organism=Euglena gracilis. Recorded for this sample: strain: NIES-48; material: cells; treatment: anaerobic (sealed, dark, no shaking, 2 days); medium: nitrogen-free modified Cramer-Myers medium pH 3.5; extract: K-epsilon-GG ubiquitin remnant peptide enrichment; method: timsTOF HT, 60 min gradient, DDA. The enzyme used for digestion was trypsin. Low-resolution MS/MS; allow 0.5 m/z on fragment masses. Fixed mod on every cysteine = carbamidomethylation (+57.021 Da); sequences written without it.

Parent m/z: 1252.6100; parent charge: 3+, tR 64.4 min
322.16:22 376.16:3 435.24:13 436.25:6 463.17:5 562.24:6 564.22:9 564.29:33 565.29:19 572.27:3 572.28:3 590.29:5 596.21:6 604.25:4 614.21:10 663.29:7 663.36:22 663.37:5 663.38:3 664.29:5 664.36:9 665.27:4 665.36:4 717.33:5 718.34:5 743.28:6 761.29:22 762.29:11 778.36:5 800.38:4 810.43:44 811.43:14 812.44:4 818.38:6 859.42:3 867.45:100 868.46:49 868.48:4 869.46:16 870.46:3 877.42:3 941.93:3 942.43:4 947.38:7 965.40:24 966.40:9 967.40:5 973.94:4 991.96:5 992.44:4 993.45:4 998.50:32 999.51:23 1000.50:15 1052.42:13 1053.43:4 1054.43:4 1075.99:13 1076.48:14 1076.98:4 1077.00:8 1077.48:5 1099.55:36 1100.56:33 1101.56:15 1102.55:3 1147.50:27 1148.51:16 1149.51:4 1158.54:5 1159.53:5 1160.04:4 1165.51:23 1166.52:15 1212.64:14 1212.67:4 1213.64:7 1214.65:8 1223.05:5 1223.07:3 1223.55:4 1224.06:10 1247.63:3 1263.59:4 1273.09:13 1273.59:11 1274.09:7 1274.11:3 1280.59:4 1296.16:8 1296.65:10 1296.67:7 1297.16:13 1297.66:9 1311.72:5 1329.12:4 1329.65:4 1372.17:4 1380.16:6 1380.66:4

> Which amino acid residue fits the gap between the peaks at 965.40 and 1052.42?
Subtraction gives 87.02, which matches the residue mass of serine (S) (87.03).

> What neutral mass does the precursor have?
Neutral mass = 3 × (m/z − 1.00728) = 3754.808 Da.

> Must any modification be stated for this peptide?
No, none.

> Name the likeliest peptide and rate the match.
EGYTYFGFSLPFSGSQITWFEVLTMGFVEIFR
Posterior probability: 99%
Other candidates: none found

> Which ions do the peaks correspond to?
322.16,y2
435.24,y3
564.29,y4
663.36,y5
810.43,y6
867.45,y7
998.50,y8
1099.55,y9
1212.64,y10
1311.72,y11
1247.63,y21²⁺
1296.65,y22²⁺
614.21,b5
761.29,b6
818.38,b7
965.40,b8
1052.42,b9
1165.51,b10
991.96,b18²⁺
1158.54,b20²⁺
1223.05,b21²⁺
1273.09,b22²⁺
1329.12,b23²⁺
596.21,b5-H2O
743.28,b6-H2O
947.38,b8-H2O
1147.50,b10-H2O
1075.99,b19-H2O²⁺
762.29,b6 iso1
811.43,y6 iso1
868.46,y7 iso1
966.40,b8 iso1
999.51,y8 iso1
1053.43,b9 iso1
1148.51,b10-H2O iso1
1166.52,b10 iso1